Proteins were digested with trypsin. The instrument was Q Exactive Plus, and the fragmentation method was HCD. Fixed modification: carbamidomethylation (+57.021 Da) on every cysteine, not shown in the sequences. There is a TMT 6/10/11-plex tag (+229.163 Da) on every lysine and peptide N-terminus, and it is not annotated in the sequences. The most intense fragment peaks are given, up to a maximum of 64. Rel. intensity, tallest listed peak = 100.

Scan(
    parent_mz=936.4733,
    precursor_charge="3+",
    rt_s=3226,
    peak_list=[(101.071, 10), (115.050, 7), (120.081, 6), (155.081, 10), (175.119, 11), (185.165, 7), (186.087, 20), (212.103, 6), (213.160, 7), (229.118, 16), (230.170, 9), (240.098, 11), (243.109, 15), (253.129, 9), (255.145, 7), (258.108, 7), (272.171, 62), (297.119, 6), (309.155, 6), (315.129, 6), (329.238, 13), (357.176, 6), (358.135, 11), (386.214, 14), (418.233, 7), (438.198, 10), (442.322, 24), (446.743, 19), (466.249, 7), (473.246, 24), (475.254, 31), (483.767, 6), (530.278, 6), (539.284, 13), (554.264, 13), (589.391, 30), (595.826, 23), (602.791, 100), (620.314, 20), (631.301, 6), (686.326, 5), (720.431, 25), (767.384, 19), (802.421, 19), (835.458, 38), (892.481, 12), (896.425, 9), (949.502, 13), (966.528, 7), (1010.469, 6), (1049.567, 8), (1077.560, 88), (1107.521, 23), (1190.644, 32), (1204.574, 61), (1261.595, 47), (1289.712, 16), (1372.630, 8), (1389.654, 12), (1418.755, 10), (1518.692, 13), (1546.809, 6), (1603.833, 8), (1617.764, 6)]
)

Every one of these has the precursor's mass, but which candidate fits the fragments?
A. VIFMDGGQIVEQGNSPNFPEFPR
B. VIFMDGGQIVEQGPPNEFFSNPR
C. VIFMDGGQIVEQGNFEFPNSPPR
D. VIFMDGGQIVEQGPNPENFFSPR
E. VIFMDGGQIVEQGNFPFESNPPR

Final answer: B, VIFMDGGQIVEQGPPNEFFSNPR.

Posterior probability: 99%
What each peak is: y10^2+ 602.791 | b8 1077.560 | y2 272.171 | y10 1204.574 | y11 1261.595 | b5 835.458 | b9 1190.644 | b3 589.391 | b4 720.431 | y4 473.246 | b2 442.322 | y9 1107.521 | internal GQ 186.087 | y5 620.314 | y6 767.384 | b10 1289.712 | internal VE 229.118 | internal GGQ 243.109 | y3 386.214 | b7 949.502 | y13 1518.692 | b1 329.238 | y9^2+ 554.264 | b6 892.481 | y12 1389.654 | internal EQ-18 240.098 | internal DGGQ 358.135 | y1 175.119 | Imm-Q 101.071 | b11 1418.755 | internal PPNE 438.198 | internal GP 155.081 | cleaved tag 230.170 | y7 896.425 | y12-17 1372.630 | b13 1603.833 | a8 1049.567 | internal IV-28 185.165 | internal IV 213.160 | y2-17 255.145 | internal GG 115.050 | internal EQ 258.108 | internal EQG 315.129 | y8 1010.469 | y11^2+ 631.301 | b12 1546.809 | y14 1617.764 | internal PN 212.103 | internal PPN 309.155 | Imm-F 120.081 | internal EQG-18 297.119 | internal VEQ 357.176 | y12-18^2+ 686.326